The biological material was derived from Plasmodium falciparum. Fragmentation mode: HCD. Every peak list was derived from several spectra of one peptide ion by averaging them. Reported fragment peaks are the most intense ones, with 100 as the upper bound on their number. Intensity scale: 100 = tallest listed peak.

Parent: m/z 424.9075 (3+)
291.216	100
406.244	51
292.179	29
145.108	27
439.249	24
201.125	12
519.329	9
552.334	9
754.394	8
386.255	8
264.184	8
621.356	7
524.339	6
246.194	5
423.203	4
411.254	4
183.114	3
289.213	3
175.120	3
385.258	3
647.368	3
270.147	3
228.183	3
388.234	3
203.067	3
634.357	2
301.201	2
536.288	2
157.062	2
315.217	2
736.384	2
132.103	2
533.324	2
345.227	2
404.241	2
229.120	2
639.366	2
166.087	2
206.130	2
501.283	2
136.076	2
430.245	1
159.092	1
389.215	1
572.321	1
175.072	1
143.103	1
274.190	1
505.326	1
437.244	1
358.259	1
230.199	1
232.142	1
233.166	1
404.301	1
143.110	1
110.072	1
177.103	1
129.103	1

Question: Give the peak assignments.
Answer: 291.22: y1, 406.24: y2, 519.33: y3, 634.36: y4, 292.18: b1, 439.25: b2, 552.33: b3, 639.37: b4, 754.39: b5, 274.19: y1-NH3, 388.23: y2-H2O, 389.22: y2-NH3, 621.36: b4-H2O, 736.38: b5-H2O, 264.18: a1, 411.25: a2, 524.34: a3, 175.07: internal SD-CO, 183.11: internal LS-H2O, 201.13: internal LS, 203.07: internal SD, 229.12: internal DL, 145.11: cleaved tag

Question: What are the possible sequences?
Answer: (itraq4)-FFLSDLDK(itraq4) - 0.99

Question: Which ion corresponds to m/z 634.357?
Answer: Ion: y4. m/z: 634.357. Corresponds to the last 4 residues (DLDK), charge 1+.

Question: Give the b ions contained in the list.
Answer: b1, b2, b3, b4 and b5.

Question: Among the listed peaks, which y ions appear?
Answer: y1, y2, y3 and y4.